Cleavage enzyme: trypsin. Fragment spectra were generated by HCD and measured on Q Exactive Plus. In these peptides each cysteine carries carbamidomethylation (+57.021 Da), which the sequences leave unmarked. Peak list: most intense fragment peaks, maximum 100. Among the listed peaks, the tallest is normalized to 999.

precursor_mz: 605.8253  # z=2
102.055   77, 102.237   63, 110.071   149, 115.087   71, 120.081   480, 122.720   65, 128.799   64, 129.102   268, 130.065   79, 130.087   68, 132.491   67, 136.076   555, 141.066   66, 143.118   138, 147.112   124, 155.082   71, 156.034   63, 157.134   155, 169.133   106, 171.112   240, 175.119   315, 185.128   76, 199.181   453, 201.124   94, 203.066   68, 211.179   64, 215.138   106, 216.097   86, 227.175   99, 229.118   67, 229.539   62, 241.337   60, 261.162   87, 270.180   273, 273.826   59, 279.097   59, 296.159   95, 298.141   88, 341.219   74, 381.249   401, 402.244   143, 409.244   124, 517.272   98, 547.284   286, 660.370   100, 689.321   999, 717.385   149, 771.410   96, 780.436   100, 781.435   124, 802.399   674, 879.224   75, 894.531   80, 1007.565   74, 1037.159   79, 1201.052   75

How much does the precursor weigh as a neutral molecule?
The value is 1209.636 Da, the product of (m/z − 1.00728) and 2.

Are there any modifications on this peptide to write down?
Yes. To report: cyclisation to pyroglutamate on the N-terminus.

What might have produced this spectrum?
{"[-17.0265]-QLAIIGDDINR": "99%"}

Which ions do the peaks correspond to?
mz,ion
175.12,y1
296.16,b3
381.25,a4
402.24,y3
409.24,b4
517.27,y4
689.32,y6
802.40,y7

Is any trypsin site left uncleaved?
None present.